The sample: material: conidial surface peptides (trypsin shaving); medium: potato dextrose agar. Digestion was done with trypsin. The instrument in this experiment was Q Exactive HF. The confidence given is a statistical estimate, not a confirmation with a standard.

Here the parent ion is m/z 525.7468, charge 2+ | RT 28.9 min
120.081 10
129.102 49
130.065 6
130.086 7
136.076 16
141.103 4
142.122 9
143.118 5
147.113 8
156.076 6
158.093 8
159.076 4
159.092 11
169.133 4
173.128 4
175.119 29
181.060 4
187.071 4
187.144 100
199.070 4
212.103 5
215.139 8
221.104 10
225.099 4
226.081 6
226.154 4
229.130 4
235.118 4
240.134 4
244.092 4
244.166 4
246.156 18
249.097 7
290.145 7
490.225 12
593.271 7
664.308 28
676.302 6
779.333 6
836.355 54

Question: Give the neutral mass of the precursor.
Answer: The expression (m/z − 1.00728) × 2 evaluates to 1049.479 Da.

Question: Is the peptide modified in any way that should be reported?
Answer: No, none.

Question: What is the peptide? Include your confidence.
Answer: TIGDASMEAR (prob. 99%)

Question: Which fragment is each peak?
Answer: 158.09 [y1-NH3] | 159.08 [internal AS] | 175.12 [y1] | 187.07 [internal DA] | 187.14 [a2] | 215.14 [b2] | 229.13 [y2-NH3] | 244.09 [internal GDA] | 244.17 [a3] | 246.16 [y2] | 593.27 [y5] | 664.31 [y6] | 676.30 [b7] | 779.33 [y7] | 836.36 [y8]

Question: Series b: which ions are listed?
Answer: b2 and b7.

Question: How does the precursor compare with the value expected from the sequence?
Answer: The error is -2.0 ppm relative to the theoretical m/z of 525.7479.